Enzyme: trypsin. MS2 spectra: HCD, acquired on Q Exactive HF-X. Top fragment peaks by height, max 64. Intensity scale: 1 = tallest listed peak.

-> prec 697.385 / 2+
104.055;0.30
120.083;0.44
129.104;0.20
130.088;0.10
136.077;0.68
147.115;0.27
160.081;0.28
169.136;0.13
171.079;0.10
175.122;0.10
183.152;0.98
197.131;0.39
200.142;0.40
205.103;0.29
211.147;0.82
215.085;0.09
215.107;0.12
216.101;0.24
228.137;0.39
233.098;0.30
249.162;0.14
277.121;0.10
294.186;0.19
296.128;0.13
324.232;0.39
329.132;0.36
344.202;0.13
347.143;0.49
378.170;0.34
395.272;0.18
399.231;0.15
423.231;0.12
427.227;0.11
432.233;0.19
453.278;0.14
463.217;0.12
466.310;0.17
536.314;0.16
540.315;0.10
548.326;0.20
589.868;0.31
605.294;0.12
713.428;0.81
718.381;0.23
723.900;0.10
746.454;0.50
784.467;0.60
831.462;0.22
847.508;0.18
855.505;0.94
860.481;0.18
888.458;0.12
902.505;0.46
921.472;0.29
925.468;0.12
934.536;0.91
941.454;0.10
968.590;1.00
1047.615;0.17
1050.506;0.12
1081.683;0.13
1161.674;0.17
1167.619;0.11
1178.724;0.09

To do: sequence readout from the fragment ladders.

The precursor ion at m/z 697.385 carries charge 2+, so its neutral mass is 1392.755 Da.

Stepping through the y ions from the C-terminus, beginning from water plus a proton (19.018):
y1 147.115: +128.097 = K
y2 294.186: +147.071 = F
y3 423.231: +129.045 = E
y4 536.314: +113.083 = L/I
y6 746.454: +210.140 = maybe L/I + P; order not shown
y7 847.508: +101.054 = T
y8 934.536: +87.028 = S
y9 1047.615: +113.079 = L/I
y10 1161.674: +114.059 = N
Delta mass, final y ion to intact peptide (MH+): 232.09 = maybe M + T; order not shown

Reading the b ions from the N-terminus, with a proton (1.007) as the start:
b2 233.098: +232.091 = maybe M + T; order not shown
b3 347.143: +114.045 = N

Reading, N- to C-terminus: [232.091 Da]NLST[210.140 Da]LEFK (unresolved stretches are given as masses). I and L are not distinguished.

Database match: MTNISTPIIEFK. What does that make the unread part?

232.091 Da is MT, whose residues add up to 232.088.
210.140 Da is PI, whose residues add up to 210.137.
Peptide mass: 1392.732 Da (calculated).

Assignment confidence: 99%
Identified fragments: 934.54 = y8, 746.45 = y6, 347.14 = b3, 120.08 = imm F, 324.23 = int PII, 329.13 = b3-H2O, 104.06 = imm M, 233.10 = b2, 205.10 = a2, 147.12 = y1, 129.10 = y1-H2O, 294.19 = y2, 847.51 = y7, 1161.67 = y10, 1047.62 = y9, 536.31 = y4, 399.23 = int ISTP, 453.28 = int PIIE, 423.23 = y3, 130.09 = y1-NH3, 215.09 = b2-H2O